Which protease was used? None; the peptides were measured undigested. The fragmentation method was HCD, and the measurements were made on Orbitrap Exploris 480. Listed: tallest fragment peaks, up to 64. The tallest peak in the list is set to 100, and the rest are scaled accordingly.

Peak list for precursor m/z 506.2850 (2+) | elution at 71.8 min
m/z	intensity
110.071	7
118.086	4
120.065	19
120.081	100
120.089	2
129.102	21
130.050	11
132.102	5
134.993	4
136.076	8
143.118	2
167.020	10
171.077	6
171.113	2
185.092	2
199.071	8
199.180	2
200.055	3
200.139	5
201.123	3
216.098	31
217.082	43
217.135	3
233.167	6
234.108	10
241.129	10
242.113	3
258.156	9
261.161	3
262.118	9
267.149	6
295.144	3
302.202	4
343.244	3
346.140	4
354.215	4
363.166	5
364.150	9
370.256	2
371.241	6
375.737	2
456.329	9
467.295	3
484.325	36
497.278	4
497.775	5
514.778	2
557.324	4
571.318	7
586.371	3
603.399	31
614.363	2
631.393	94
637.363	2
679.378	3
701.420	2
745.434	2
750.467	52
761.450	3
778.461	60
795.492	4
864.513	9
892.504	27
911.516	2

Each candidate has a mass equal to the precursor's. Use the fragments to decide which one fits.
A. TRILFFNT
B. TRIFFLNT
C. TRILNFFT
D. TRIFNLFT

Pick A, TRILFFNT.

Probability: 99%
Labelled peaks: y1 (120.065), immonium F (120.081), y2-18 (216.098), y2-17 (217.082), LF-28 internal (233.167), y2 (234.108), b2-17 (241.129), b2 (258.156), LF internal (261.161), FN internal (262.118), FF-28 internal (267.149), FF internal (295.144), a3 (343.244), b3-17 (354.215), y3-18 (363.166), y3-17 (364.150), b3 (371.241), a4 (456.329), b4-17 (467.295), b4 (484.325), parent-18^2+ (497.278), parent-17^2+ (497.775), a5 (603.399), b5-17 (614.363), b5 (631.393), a6 (750.467), b6 (778.461), a7 (864.513), b7 (892.504)